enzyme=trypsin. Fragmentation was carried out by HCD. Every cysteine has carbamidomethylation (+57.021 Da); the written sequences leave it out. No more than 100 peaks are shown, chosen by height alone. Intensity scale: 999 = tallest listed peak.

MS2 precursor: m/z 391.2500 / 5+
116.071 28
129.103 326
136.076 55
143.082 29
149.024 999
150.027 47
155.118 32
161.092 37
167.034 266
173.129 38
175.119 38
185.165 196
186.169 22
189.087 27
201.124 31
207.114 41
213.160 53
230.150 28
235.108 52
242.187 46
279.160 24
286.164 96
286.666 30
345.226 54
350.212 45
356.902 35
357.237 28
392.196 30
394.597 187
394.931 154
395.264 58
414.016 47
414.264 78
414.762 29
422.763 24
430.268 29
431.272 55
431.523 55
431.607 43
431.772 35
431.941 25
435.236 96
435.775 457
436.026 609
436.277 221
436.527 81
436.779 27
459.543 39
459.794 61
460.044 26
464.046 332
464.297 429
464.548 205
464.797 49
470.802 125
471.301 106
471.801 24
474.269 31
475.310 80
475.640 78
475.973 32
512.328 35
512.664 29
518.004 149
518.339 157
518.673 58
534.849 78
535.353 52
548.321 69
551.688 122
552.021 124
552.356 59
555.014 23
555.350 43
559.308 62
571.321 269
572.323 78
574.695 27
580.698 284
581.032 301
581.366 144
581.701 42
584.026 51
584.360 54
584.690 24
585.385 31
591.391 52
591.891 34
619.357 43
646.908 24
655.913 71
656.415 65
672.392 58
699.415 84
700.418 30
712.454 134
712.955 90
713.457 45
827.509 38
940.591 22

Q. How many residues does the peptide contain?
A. The peptide has 17 residues.

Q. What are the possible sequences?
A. VLSTKIEIKLKKPEAVR [secure]

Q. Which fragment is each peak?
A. y1 at 175.119, a2 at 185.165, a2 M+1 at 186.169, b2 at 213.160, y5^2 at 286.164, y5^2 M+1 at 286.666, y3 at 345.226, y6^2 at 350.212, y9^3 at 356.902, y9^3 M+1 at 357.237, y10^3 at 394.597, y10^3 M+1 at 394.931, y10^3 M+2 at 395.264, y7^2 at 414.264, y7^2 M+1 at 414.762, int. LSTK at 430.268, y8^2 at 470.802, y8^2 M+1 at 471.301, y8^2 M+2 at 471.801, y4 at 474.269, y12^3 at 475.310, y12^3 M+1 at 475.640, y12^3 M+2 at 475.973, y13^3 at 518.004, y13^3 M+1 at 518.339, y13^3 M+2 at 518.673, y9^2 at 534.849, y9^2 M+1 at 535.353, y14^3 at 551.688, y14^3 M+1 at 552.021, y14^3 M+2 at 552.356, y5 at 571.321, y5 M+1 at 572.323, y15^3 at 580.698, y15^3 M+1 at 581.032, y15^3 M+2 at 581.366, y15^3 M+3 at 581.701, y10^2 at 591.391, y10^2 M+1 at 591.891, y11-18^2 at 646.908, y11^2 at 655.913, y11^2 M+1 at 656.415, y6 at 699.415, y6 M+1 at 700.418, y12^2 at 712.454, y12^2 M+1 at 712.955, y12^2 M+2 at 713.457, y7 at 827.509, y8 at 940.591